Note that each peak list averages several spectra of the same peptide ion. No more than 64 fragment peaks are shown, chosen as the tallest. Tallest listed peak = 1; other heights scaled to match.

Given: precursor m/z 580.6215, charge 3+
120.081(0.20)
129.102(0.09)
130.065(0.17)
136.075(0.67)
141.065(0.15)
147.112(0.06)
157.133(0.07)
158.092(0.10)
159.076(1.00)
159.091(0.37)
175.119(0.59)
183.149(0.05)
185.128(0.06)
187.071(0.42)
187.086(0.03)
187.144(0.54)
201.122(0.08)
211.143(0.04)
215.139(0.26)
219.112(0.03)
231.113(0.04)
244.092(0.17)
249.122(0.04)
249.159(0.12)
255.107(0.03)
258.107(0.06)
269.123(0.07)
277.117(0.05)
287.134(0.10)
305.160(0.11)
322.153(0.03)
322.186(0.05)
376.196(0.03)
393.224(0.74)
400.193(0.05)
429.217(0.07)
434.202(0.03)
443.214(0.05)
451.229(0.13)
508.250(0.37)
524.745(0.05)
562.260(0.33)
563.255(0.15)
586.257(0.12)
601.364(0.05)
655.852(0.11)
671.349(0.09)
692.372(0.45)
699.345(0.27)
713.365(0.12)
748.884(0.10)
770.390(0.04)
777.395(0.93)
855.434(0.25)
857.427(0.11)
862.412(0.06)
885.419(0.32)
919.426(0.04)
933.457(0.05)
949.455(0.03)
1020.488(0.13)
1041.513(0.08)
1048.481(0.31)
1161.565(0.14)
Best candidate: DAGADRIWYIADAFR (secure, 99%)
Modifications: none | Bonds covered: 13 of 14 | Order taken from the database: D1-A2
Fragment annotation: 175.119 is y1 | 322.186 is y2 | 393.224 is y3 | 508.250 is y4 | 692.372 is y6 | 855.434 is y7 | 1041.513 is y8 | 655.852 is y10++ | 713.365 is y11++ | 748.884 is y12++ | 777.395 is y13++ | 187.071 is b2 | 244.092 is b3 | 586.257 is b6 | 699.345 is b7 | 885.419 is b8 | 443.214 is b8++ | 1048.481 is b9 | 524.745 is b9++ | 1161.565 is b10 | 158.092 is y1-NH3 | 305.160 is y2-NH3 | 376.196 is y3-NH3 | 562.260 is y5-NH3 | 159.076 is a2 | 671.349 is a7 | 857.427 is a8 | 1020.488 is a9 | 157.133 is internal IA-CO | 185.128 is internal IA | 219.112 is internal AF | 258.107 is internal ADA | 400.193 is internal GADR | 120.081 is F immonium | 136.075 is Y immonium | 159.091 is W immonium | 563.255 is y5-NH3 M+1

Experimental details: Sample origin: Escherichia coli. Acquired with HCD fragmentation.